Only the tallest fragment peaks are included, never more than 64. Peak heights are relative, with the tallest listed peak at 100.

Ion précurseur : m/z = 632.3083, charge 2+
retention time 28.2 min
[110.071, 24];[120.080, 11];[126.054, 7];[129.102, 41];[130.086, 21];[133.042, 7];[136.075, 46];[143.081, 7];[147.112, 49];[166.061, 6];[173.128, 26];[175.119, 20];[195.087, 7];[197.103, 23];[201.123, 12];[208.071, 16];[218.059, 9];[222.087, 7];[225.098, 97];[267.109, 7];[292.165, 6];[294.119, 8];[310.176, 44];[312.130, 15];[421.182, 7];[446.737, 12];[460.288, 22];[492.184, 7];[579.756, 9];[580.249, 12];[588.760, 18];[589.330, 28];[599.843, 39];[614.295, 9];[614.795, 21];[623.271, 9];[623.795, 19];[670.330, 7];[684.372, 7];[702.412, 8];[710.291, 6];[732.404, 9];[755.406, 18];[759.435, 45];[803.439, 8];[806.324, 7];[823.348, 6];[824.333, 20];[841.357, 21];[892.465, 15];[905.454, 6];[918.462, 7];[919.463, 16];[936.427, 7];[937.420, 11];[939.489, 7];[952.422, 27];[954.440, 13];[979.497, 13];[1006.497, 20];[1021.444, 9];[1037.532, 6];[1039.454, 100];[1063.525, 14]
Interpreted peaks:
* 147.11 = y1
* 310.18 = y2
* 684.37 = y5
* 755.41 = y6
* 892.47 = y7
* 446.74 = y7^2+
* 979.50 = y8
* 580.25 = b5
* 841.36 = b7
* 421.18 = b7^2+
* 954.44 = b8
* 129.10 = y1-H2O
* 130.09 = y1-NH3
* 292.17 = y2-H2O
* 267.11 = b2-H2O
* 492.18 = b4-NH3
* 710.29 = b6-NH3
* 823.35 = b7-H2O
* 824.33 = b7-NH3
* 936.43 = b8-H2O
* 937.42 = b8-NH3
* 143.08 = a1
* 623.80 = p-NH3^2+
* 110.07 = immonium H
* 120.08 = immonium F
* 136.08 = immonium Y
Top candidate: (+42.01)-QNSHAFNIYK
ID confidence: 40%

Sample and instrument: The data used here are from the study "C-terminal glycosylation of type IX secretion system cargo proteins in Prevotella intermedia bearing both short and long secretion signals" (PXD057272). The biological source of the sample is Prevotella intermedia ATCC 25611 = DSM 20706. The sample: strain: ATCC 25611; medium: brain-heart infusion and tryptic soy broth with hemin, vitamin K and cysteine; time: 24 h growth. The sample was digested using trypsin. Measurements were performed with Orbitrap Fusion Lumos as the instrument.